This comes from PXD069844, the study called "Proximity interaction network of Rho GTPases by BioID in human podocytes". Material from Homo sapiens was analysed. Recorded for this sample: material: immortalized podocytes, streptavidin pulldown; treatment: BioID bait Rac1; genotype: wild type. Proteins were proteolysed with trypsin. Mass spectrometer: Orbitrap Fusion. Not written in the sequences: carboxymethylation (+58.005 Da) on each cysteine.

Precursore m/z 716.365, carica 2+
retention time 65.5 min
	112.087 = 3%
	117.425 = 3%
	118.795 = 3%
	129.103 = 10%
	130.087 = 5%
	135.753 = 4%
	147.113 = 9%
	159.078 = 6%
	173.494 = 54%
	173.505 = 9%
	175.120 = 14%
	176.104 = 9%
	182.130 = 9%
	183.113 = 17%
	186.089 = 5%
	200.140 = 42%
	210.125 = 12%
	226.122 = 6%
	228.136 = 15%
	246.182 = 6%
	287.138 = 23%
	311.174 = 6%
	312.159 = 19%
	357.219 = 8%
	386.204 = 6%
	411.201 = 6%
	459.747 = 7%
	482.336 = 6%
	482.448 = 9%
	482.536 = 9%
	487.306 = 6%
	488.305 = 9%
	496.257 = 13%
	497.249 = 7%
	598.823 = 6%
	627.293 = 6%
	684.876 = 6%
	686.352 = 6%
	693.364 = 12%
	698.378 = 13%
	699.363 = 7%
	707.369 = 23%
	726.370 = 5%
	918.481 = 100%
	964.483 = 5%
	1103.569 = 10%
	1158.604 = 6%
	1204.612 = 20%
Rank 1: QVTGQPQNAS(+27.99)FVK (very likely)
Modified residues: formylation on S10; Calculated monoisotopic mass: 1430.7154 Da; Explained intensity: 61%; Bonds covered: 7 of 12; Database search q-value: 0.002; Protein match: Torsin-1A-interacting protein 1 (TOR1AIP1, Q5JTV8); Neutral mass: 1430.715 Da; Order taken from the database: Q1-V2, P6-Q7, N8-F11
Ion assignments: {"y1-H2O": 129.103, "y1-NH3": 130.087, "y1": 147.113, "TG internal": 159.078, "GQ internal": 186.089, "a2": 200.140, "b2-H2O": 210.125, "QP internal": 226.122, "b2": 228.136, "y2": 246.182, "TGQ internal": 287.138, "b3-H2O": 311.174, "b3-NH3": 312.159, "b4": 386.204, "GQPQ internal": 411.201, "y8++": 459.747, "b5-H2O": 496.257, "b5-NH3": 497.249, "y6": 693.364, "precursor-H2O++": 707.369, "y8": 918.481, "y10": 1103.569, "y11": 1204.612}